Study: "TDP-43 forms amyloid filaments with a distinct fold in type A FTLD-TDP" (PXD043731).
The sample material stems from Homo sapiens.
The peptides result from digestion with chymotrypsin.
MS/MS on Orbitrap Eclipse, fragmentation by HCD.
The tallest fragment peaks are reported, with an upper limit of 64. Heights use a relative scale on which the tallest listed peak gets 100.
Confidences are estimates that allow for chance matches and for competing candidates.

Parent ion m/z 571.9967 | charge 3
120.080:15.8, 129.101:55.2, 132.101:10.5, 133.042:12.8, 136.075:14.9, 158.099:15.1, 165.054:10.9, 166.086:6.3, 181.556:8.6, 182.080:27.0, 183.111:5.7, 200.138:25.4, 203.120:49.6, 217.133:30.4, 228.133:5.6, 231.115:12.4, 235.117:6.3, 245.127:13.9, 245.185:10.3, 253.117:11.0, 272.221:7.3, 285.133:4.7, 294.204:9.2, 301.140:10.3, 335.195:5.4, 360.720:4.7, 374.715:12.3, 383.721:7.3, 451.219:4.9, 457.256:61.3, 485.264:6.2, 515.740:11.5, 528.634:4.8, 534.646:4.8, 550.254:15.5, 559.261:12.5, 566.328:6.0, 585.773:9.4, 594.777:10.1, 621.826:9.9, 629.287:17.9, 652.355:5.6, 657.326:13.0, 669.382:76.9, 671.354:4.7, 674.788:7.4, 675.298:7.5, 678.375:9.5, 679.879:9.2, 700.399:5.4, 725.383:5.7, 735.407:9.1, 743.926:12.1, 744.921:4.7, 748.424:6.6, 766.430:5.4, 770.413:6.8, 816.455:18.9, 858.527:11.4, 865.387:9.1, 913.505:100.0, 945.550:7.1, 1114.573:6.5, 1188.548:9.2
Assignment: NLKEDGISAAKDVKLL
Confidence in the match: 90%
Alternative assignments: n/a
Mods: none; Calculated mass: 1712.9672 Da; Precursor error: +0.6 ppm; Share of listed intensity explained: 14%; Bond coverage: 9 of 15; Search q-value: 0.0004; Neutral mass: 1712.968 Da; Termini: one end was not made by the enzyme
Explained peaks:
120.080:15.8 n/a, 129.101:55.2 n/a, 132.101:10.5 y1, 133.042:12.8 n/a, 136.075:14.9 n/a, 158.099:15.1 n/a, 165.054:10.9 n/a, 166.086:6.3 n/a, 181.556:8.6 n/a, 182.080:27.0 n/a, 183.111:5.7 n/a, 200.138:25.4 a2, 203.120:49.6 n/a, 217.133:30.4 n/a, 228.133:5.6 b2, 231.115:12.4 n/a, 235.117:6.3 n/a, 245.127:13.9 n/a, 245.185:10.3 y2, 253.117:11.0 n/a, 272.221:7.3 n/a, 285.133:4.7 n/a, 294.204:9.2 n/a, 301.140:10.3 n/a, 335.195:5.4 n/a, 360.720:4.7 n/a, 374.715:12.3 n/a, 383.721:7.3 n/a, 451.219:4.9 n/a, 457.256:61.3 n/a, 485.264:6.2 b4, 515.740:11.5 n/a, 528.634:4.8 n/a, 534.646:4.8 n/a, 550.254:15.5 n/a, 559.261:12.5 n/a, 566.328:6.0 p-NH3+++, 585.773:9.4 n/a, 594.777:10.1 n/a, 621.826:9.9 b12++, 629.287:17.9 n/a, 652.355:5.6 n/a, 657.326:13.0 b6, 669.382:76.9 n/a, 671.354:4.7 b13++, 674.788:7.4 n/a, 675.298:7.5 n/a, 678.375:9.5 n/a, 679.879:9.2 y13++, 700.399:5.4 n/a, 725.383:5.7 n/a, 735.407:9.1 b14++, 743.926:12.1 y14++, 744.921:4.7 n/a, 748.424:6.6 n/a, 766.430:5.4 n/a, 770.413:6.8 b7, 816.455:18.9 n/a, 858.527:11.4 n/a, 865.387:9.1 n/a, 913.505:100.0 n/a, 945.550:7.1 n/a, 1114.573:6.5 n/a, 1188.548:9.2 n/a